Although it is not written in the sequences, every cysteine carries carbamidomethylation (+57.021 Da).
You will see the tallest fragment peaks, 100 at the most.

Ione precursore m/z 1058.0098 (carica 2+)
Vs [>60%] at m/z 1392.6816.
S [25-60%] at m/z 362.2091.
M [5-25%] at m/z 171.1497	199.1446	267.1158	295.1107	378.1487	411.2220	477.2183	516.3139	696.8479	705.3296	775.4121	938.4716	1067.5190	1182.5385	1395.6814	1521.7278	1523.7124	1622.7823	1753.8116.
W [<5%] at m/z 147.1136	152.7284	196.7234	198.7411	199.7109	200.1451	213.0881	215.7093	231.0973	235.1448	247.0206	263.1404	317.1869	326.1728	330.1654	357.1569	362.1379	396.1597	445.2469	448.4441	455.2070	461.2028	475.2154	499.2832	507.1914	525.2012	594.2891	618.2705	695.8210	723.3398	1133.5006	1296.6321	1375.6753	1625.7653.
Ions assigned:
* 147.1136 = y1 +K
* 516.3139 = y4 +QQL
* 775.4121 = y6 +CV
* 938.4716 = y7 +Y
* 1067.5190 = y8 +E
* 1182.5385 = y9 +D
* 1392.6816 = y11 +PI
* 696.8479 = y11 2+
* 1521.7278 = y12 +E
* 1622.7823 = y13 +T
* 1753.8116 = y14 +M
* 199.1446 = b2 +VV
* 362.2091 = b3 +Y
* 594.2891 = b5 +MT
* 723.3398 = b6 +E
* 499.2832 = y4-NH3
* 1375.6753 = y11-NH3
* 705.3296 = b6-H2O
* 171.1497 = a2
* 213.0881 = int TE-H2O
* 231.0973 = int TE
* 235.1448 = int VY-CO
* 263.1404 = int VY
* 267.1158 = int YM-CO
* 295.1107 = int YM
* 326.1728 = int PID
* 362.1379 = int MTE
* 378.1487 = int YMT-H2O
* 396.1597 = int YMT
* 525.2012 = int YMTE
Proposed peptide: VVYMTEPIDEYCVQQLK (high)
Modifications: only the fixed ones
Chemical formula: C94H147N21O30S2
Theoretical neutral mass: 2114.0064 Da
Error: -0.6 ppm
Intensity explained: 81%

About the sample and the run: Derived from Homo sapiens. Acquired with HCD fragmentation.